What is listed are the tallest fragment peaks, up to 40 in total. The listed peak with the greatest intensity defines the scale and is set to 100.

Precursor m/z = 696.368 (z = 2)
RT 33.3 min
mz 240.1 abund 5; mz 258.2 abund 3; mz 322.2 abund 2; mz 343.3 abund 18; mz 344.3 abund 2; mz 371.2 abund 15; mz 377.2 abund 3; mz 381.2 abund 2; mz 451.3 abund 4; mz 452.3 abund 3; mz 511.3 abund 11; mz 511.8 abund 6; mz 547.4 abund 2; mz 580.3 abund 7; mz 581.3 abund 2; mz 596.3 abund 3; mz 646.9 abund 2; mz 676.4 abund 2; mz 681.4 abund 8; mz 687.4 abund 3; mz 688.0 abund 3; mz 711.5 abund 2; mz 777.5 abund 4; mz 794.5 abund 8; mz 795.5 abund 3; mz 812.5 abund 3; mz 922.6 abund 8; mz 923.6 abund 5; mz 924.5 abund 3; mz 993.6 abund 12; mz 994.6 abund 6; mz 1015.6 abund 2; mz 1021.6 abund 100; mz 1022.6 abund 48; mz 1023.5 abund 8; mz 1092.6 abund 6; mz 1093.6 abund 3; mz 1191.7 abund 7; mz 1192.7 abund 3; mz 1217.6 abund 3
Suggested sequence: VTGLPFTEAVMAR, probability 99%
Calculated monoisotopic mass: 1390.7279 Da | Share of listed intensity explained: 70% | Bond coverage: 9 of 12 | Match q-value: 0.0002 | Protein match: UDP-glucose 4-epimerase (Blon_0538, B7GP39) | Location: 270-282 | Taxon: Bifidobacterium longum | Neutral mass: 1390.721 Da | Stretches of unproven order: P5-F6, A9-V10, M11-A12
Peak annotations:
- 1021.6: y9
- 1022.6: y9 iso1
- 343.3: a4
- 371.2: b4
- 511.3: y9++
- 1191.7: y11
- 240.1: b3-H2O
- 777.5: y7
- 451.3: b5-NH3
- 687.4: prec-H2O++
- 596.3: y11++
- 377.2: y3
- 1192.7: y11 iso1
- 1217.6: b12
- 258.2: b3
- 676.4: y6
- 1015.6: b10
- 547.4: y5
- 646.9: y12++

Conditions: Species listed for the study: Bifidobacterium longum subsp. infantis and Bifidobacterium longum subsp. infantis ATCC 15697 = JCM 1222 = DSM 20088. Experimental condition: strain: ATCC 15697 (UMA 272); material: cells; medium: modified MRS with L-cysteine 0.03% only; time: mid-exponential phase. enzyme=trypsin. The measurements were made on Orbitrap Fusion. Low-resolution MS/MS; allow 0.5 m/z on fragment masses.